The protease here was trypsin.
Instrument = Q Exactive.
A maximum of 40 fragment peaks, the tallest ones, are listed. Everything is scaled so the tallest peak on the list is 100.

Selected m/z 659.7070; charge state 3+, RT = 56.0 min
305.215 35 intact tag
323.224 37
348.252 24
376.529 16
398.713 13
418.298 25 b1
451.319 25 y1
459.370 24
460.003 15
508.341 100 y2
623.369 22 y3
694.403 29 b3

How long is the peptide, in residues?
It has 11 residues.

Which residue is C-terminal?
That is lysine (K).

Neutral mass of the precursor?
Result 1976.099 Da; calc: (m/z − 1.00728) × 3.

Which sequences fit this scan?
[+304.2071]-LFENLRNYDGK[+304.2071] (prob. 99%)

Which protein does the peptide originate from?
Phosphopentomutase (PGM2, Q96G03), residues 493 to 503.

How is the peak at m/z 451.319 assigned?
At m/z 451.319: y1, corresponding to the last residue (K), charge 1+.

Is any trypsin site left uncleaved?
n = 1; after R6.